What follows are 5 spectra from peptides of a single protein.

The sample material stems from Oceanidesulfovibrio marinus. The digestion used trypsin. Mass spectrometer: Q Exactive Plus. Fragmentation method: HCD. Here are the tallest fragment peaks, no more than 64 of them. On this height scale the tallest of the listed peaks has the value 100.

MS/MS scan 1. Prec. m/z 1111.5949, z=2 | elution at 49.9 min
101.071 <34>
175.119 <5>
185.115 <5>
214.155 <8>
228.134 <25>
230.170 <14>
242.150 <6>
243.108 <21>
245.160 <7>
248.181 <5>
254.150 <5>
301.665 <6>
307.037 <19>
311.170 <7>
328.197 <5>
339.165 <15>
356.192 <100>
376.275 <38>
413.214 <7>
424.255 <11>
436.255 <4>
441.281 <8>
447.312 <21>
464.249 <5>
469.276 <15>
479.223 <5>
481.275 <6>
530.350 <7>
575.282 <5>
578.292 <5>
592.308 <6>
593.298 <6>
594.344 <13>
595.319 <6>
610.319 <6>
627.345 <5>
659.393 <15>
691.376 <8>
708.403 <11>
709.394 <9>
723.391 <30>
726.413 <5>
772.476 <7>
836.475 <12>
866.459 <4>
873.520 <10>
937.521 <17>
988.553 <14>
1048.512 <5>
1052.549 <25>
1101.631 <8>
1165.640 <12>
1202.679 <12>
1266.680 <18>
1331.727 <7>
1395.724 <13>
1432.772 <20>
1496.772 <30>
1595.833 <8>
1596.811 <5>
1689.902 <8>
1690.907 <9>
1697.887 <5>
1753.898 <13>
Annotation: 376.275 y1+ | 447.312 y2+ | 594.344 y3+ | 723.391 y4+ | 836.475 y5+ | 937.521 y6+ | 1052.549 y7+ | 1165.640 y8+ | 1266.680 y9+ | 1395.724 y10+ | 1496.772 y11+ | 1595.833 y12+ | 1753.898 y14+ | 228.134 b2+ | 356.192 b3+ | 469.276 b4+ | 627.345 b6+ | 726.413 b7+ | 530.350 y3-CH4SO+ | 659.393 y4-CH4SO+ | 772.476 y5-CH4SO+ | 873.520 y6-CH4SO+ | 988.553 y7-CH4SO+ | 1101.631 y8-CH4SO+ | 1202.679 y9-CH4SO+ | 1331.727 y10-CH4SO+ | 1432.772 y11-CH4SO+ | 1689.902 y14-CH4SO+ | 339.165 b3-NH3+ | 610.319 b6-NH3+ | 708.403 b7-H2O+ | 328.197 a3+ | 441.281 a4+ | 214.155 internal QI-CO | 242.150 internal QI | 243.108 internal NQ | 413.214 internal NQIG | 101.071 imm Q | 230.170 intact tag | 1690.907 y14-CH4SO+ M+1
Call: LNQIGTVTETLDTIEM(+15.99)AK(+229.16) - 99%

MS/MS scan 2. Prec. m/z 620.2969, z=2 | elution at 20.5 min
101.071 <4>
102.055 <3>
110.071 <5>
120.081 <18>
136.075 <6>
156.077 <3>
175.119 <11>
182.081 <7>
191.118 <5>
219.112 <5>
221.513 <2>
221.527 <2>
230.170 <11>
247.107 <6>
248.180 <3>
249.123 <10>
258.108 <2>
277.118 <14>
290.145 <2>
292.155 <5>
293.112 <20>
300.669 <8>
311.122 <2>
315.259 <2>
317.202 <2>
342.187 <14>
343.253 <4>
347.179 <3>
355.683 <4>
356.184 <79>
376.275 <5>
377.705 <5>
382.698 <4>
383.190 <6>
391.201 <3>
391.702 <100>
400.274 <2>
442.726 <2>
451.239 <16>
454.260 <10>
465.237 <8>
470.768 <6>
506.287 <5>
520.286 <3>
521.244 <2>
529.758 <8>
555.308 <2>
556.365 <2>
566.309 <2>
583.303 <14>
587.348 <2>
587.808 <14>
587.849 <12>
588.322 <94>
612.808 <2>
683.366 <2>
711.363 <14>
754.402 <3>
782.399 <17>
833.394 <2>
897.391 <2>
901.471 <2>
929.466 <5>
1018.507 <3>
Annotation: 182.081 y1+ | 311.122 y2+ | 317.202 b1+ | 454.260 b2+ | 583.303 b3+ | 711.363 b4+ | 356.184 b4++ | 782.399 b5+ | 391.702 b5++ | 929.466 b6+ | 465.237 b6++ | 529.758 b7++ | 293.112 y2-H2O+ | 347.179 b4-H2O++ | 382.698 b5-H2O++ | 383.190 b5-NH3++ | 521.244 b7-NH3++ | 555.308 a3+ | 683.366 a4+ | 754.402 a5+ | 901.471 a6+ | 191.118 internal AF-CO | 219.112 internal AF | 249.123 internal FE-CO | 258.108 internal EQ | 277.118 internal FE | 101.071 imm Q | 102.055 imm E | 110.071 imm H | 120.081 imm F | 136.075 imm Y | 230.170 intact tag
Call: (+229.16)-SHEQAFEY - 99%

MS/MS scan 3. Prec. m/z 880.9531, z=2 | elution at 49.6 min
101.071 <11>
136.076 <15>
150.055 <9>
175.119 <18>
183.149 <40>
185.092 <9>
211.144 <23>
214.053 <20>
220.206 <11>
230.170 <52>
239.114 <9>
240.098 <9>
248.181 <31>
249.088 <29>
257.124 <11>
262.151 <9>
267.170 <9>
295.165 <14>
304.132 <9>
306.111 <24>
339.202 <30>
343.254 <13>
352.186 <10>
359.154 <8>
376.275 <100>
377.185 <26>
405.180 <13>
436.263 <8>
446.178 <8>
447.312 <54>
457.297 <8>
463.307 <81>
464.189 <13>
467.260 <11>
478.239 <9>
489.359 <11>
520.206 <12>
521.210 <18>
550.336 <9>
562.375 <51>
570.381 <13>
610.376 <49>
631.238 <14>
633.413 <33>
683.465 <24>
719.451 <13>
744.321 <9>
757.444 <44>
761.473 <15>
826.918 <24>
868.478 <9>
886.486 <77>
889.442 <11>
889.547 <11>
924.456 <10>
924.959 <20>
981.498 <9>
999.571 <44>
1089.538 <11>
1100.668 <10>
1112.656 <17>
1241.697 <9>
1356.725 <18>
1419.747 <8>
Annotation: 376.275 y1+ | 447.312 y2+ | 610.376 y3+ | 757.444 y4+ | 886.486 y5+ | 999.571 y6+ | 1112.656 y7+ | 1241.697 y8+ | 1356.725 y9+ | 249.088 b2+ | 306.111 b3+ | 405.180 b4+ | 520.206 b5+ | 868.478 y5-H2O+ | 185.092 b2-CH4SO+ | 631.238 b6-H2O+ | 744.321 b7-H2O+ | 377.185 a4+ | 304.132 internal M(+15.99)GV | 136.076 imm Y | 230.170 intact tag
Call: TM(+15.99)GVDELIEFYAK(+229.16) - 99%

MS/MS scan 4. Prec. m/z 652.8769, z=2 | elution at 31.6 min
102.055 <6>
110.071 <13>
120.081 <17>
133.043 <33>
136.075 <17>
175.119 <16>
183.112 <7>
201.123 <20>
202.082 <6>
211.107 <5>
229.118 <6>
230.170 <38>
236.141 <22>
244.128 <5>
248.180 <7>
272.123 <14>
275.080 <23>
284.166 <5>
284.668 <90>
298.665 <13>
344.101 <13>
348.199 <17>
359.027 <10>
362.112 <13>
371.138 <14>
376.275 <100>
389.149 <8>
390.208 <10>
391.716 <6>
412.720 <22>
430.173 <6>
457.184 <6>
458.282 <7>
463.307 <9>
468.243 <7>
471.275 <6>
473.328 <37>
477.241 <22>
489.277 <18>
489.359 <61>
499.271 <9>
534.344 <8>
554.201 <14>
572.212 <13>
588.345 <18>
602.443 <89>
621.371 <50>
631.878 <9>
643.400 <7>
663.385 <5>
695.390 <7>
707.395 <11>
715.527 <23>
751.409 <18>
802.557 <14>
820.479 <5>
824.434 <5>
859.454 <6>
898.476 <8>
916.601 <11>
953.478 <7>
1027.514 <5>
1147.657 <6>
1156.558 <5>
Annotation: 376.275 y1+ | 489.359 y2+ | 602.443 y3+ | 715.527 y4+ | 802.557 y5+ | 916.601 y6+ | 229.118 b2+ | 389.149 b3+ | 211.107 b2-H2O+ | 371.138 b3-H2O+ | 572.212 b5-H2O+ | 102.055 a1+ | 201.123 a2+ | 344.101 internal C(+57.02)NS-H2O | 362.112 internal C(+57.02)NS | 133.043 imm C(cam) | 230.170 intact tag
Call: EVC(+57.02)NSILIK(+229.16) - 99%

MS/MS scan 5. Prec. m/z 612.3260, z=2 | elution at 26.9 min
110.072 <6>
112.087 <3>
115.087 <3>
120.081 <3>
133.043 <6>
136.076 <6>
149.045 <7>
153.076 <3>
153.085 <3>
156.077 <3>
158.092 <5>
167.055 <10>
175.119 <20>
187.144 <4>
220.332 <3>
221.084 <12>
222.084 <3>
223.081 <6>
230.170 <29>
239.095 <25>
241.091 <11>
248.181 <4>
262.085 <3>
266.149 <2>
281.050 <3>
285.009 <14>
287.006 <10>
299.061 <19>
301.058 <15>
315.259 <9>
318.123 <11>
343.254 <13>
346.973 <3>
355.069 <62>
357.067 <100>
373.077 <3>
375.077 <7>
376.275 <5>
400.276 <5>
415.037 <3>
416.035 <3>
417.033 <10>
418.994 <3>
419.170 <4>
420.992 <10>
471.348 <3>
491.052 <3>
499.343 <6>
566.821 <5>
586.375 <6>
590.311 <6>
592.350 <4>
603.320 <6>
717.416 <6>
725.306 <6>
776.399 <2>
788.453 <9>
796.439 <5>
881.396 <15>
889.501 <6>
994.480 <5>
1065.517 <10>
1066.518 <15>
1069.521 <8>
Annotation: 175.119 y1+ | 725.306 y6+ | 881.396 y8+ | 343.254 b1+ | 400.276 b2+ | 499.343 b3+ | 586.375 b4+ | 717.416 b5+ | 788.453 b6+ | 889.501 b7+ | 158.092 y1-NH3+ | 318.123 y2-NH3+ | 419.170 y3-NH3+ | 315.259 a1+ | 471.348 a3+ | 603.320 precursor-H2O++ | 112.087 imm R-NH3 | 133.043 imm C(cam) | 230.170 intact tag
Call: (+229.16)-LGVSMATC(+57.02)R - 99%

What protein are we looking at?
Enolase (eno, A0A6P1ZJP1).

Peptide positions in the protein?
LGVSMATCR (112-120), SHEQAFEY (214-221), TMGVDELIEFYAK (262-274), EVCNSILIK (329-337), LNQIGTVTETLDTIEMAK (338-355).

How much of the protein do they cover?
The coverage comes to 57 of 436 residues, or 13%.